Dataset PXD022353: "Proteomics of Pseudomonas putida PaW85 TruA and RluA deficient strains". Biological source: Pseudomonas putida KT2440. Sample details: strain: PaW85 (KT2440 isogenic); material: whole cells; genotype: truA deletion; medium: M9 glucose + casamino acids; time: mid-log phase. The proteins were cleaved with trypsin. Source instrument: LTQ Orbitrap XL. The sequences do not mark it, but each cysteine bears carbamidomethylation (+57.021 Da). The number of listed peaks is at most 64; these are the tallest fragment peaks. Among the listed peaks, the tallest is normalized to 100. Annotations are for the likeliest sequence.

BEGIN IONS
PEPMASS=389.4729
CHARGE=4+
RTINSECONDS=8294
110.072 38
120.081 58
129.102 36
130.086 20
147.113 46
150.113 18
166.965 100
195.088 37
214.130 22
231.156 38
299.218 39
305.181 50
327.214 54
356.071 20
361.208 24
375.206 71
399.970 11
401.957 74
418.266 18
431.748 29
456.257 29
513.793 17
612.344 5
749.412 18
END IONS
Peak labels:
b7++	375.206
imm. F	120.081
b3	327.214
y3	305.181
y1	147.113
a3	299.218
imm. H	110.072
GH internal	195.088
y1-H2O	129.102
b8++	431.748
b4	456.257
b2	214.130
y1-NH3	130.086
y4	418.266
b7	749.412
b6	612.344
Rank 1: RGIEVGHIFQLGTK
How sure: 99%
Theoretical neutral mass: 1553.8678 Da | Backbone bonds with an ion: 9 of 13 | Source protein: Proline--tRNA ligase (proS, Q88NK2) | Protein positions: 405-418 | Species: Pseudomonas putida